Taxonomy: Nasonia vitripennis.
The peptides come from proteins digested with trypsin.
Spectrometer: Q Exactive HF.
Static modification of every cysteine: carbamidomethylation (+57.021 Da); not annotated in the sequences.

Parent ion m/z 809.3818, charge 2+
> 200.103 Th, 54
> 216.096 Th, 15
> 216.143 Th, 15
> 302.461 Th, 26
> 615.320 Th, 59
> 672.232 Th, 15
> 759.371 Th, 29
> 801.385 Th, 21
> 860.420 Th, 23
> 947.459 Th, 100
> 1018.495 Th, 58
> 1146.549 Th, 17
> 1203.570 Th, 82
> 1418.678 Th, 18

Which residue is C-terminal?
Residue: arginine (R).

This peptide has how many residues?
16 residues long.

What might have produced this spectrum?
AQSQGQASTGSPSQQR, confident

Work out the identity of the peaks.
y(9) 947.46
y(12) 1203.57
y(5) 615.32
y(10) 1018.50
b(2) 200.10
y(7) 759.37
y(8) 860.42
y(14) 1418.68
y(11) 1146.55
int(QS) 216.10

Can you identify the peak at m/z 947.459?
m/z 947.459 is due to y(9), that is, the last 9 residues (STGSPSQQR), charge 1+.

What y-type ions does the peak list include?
y5, y7, y8, y9, y10, y11, y12 and y14.

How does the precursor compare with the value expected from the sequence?
Theory gives m/z 809.3824; the error is then -0.8 ppm.